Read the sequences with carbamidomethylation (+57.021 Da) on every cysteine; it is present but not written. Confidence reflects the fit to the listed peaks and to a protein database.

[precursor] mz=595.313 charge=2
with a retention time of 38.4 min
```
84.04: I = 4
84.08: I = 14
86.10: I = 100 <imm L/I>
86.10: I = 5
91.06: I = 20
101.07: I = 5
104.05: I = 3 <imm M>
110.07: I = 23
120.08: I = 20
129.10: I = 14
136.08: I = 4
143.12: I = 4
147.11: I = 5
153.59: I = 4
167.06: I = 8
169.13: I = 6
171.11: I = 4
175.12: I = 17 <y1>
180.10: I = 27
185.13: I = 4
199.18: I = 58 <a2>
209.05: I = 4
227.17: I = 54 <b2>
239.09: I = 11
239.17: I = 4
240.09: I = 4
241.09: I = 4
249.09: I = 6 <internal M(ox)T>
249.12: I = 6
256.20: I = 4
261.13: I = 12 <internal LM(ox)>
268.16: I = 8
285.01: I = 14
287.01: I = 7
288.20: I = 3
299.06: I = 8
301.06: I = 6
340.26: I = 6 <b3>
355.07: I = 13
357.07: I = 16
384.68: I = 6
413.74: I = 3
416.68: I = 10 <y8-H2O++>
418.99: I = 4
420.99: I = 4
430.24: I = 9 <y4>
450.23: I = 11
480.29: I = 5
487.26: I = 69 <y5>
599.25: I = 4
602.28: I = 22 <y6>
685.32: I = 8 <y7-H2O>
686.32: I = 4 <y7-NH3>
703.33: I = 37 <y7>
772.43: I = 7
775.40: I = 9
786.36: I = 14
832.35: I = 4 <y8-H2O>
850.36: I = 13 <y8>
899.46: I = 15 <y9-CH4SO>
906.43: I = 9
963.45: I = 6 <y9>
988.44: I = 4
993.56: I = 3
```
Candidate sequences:
  ILLM(ox)TN(deam)GPSAR | 0.99
Mods: oxidation on M4 and deamidation on N6
Chemical formula: C50H88N14O17S
Explained intensity: 56%
Bond coverage: 7 of 10
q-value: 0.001
Observed mass: 1188.611 Da
Residues the ladder does not order: P8-A10

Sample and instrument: The sample under study is from Nitrospira moscoviensis. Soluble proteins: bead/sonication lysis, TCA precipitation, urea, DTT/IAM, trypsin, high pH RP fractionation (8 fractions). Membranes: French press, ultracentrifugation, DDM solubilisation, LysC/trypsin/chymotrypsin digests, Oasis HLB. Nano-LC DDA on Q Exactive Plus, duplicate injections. Recorded for this sample: run type: fraction series; strain: M-1; genome: NZ_CP011801.1; material: cells; medium: NOB mineral salts medium with nitrite; setting: membrane bioreactor, steady state; extract: soluble protein fraction, high pH reversed-phase fractionated; fraction: high pH fraction 6. Digestion enzyme: trypsin.